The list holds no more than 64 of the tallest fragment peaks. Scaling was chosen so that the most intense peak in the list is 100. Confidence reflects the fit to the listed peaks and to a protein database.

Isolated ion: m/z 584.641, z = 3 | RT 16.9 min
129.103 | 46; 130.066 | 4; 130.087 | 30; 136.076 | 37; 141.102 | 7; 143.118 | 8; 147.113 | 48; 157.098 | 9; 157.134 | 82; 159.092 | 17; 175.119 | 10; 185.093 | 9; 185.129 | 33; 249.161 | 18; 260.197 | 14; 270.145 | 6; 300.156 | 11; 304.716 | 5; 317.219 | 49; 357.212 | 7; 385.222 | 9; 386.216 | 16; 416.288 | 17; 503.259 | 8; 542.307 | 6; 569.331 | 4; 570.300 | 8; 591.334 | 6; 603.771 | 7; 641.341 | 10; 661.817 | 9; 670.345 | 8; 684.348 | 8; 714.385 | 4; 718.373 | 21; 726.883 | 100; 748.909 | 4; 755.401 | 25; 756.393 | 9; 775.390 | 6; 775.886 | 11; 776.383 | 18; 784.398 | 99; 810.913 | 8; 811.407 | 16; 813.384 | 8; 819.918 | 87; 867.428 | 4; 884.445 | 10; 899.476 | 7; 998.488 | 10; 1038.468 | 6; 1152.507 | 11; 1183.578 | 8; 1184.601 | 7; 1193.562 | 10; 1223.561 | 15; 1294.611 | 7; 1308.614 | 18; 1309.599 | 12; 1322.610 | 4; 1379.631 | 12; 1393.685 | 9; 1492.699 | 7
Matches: {"LADLRGQNED[Dehydrated]QNVGIK": "80%", "LADLRGQNE[Dehydrated]DQNVGIK": "5%", "other": "15%"}
Observed mass: 1750.901 Da
Peak labels, taking the likeliest candidate: y1 at 147.11, y2 at 260.20, y3 at 317.22, y4 at 416.29, y7 at 755.40, y8 at 884.45, y9 at 998.49, y11 at 1183.58, y12++ at 670.35, y13++ at 726.88, y14++ at 784.40, y15++ at 819.92, b2 at 185.13, b3 at 300.16, b14 at 1492.70, y1-H2O at 129.10, y1-NH3 at 130.09, y8-NH3 at 867.43, y12-NH3++ at 661.82, y13-NH3++ at 718.37, y14-H2O++ at 775.39, y14-NH3++ at 775.89, y15-H2O++ at 810.91, y15-NH3++ at 811.41, a2 at 157.13, int VG at 157.10, int DLR at 385.22, y14-NH3++ isotope at 776.38

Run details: The digest was prepared with trypsin. These are HCD spectra acquired on Q Exactive.